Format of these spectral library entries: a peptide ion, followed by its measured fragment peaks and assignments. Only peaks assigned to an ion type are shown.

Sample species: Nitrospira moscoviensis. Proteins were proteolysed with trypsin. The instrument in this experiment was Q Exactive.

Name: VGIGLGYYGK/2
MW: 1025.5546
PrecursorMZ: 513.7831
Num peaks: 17
72.0812 75 imm. V
84.0810 11 imm. K-NH3
86.0966 100 imm. L/I
129.1018 19 a2
130.0857 7 y1-NH3
136.0749 17 imm. Y
143.1174 11 GI-CO internal
147.1121 12 y1
157.0962 6 b2
171.1124 4 GI internal
204.1333 11 y2
228.1332 4 GIG internal
367.1964 14 y3
530.2577 3 y4
587.2772 11 y5
757.3885 16 y7
927.4807 4 y9
How sure: near certain, 99%

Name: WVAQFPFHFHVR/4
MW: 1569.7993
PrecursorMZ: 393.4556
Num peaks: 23
110.0711 28 imm. H
120.0804 100 imm. F
159.0907 21 imm. W
175.1181 16 y1
200.1028 5 AQ internal
217.1326 15 FP-CO internal
245.1271 3 FP internal
257.1385 7 FH-CO internal
258.1595 21 a2
274.1866 6 y2
285.1328 16 FH internal
286.1537 9 b2
348.1898 21 y5^2+
357.1916 8 b3
382.1859 4 PFH internal
411.2461 16 y3
421.7234 9 y6^2+
468.2229 3 b4-NH3
470.2505 8 y7^2+
541.2866 3 y4-NH3
558.3109 34 y4
695.3708 19 y5
842.4392 8 y6
How sure: near certain, 99%

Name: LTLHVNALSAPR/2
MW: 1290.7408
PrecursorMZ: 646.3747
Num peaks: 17
110.0711 100 imm. H
175.1181 20 y1
187.1436 17 a2
197.1273 19 b2-H2O
209.1391 31 HV-CO internal
223.1550 14 LH-CO internal
237.1346 28 HV internal
251.1481 23 LH internal
255.1434 27 y2-NH3
272.1710 22 y2
430.2424 18 y4
482.7674 43 y9^2+
539.3005 13 y10^2+
614.3563 18 y6
728.4000 94 y7
827.4687 80 y8
964.5178 29 y9
How sure: near certain, 99%

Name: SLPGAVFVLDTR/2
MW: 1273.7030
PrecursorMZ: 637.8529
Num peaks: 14
120.0804 24 imm. F
173.1279 67 a2
175.1184 25 y1
201.1226 16 b2
226.1171 95 PGA internal
276.1649 100 y2
325.1846 21 PGAV internal
339.2000 14 LPGA internal
472.2497 12 PGAVF internal
504.2720 11 y4
571.3178 11 PGAVFV internal
603.3419 15 y5
750.4106 63 y6
849.4777 24 y7
How sure: very likely, 90%

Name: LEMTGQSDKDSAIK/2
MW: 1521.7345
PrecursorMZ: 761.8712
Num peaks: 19
129.1019 25 y1-H2O
130.0859 29 y1-NH3
147.1119 52 y1
215.1378 77 a2
233.0943 19 MT internal
243.1324 100 b2
260.1960 19 y2
374.1687 14 b3
418.2635 18 y4
524.7623 14 y10^2+
533.2890 11 y5
575.2883 17 y11^2+
631.7996 10 y12-H2O^2+
640.8042 21 y12^2+
661.3804 16 y6
776.4117 13 y7
863.4526 30 y8
1048.5249 40 y10
1263.5448 13 b12
How sure: near certain, 99%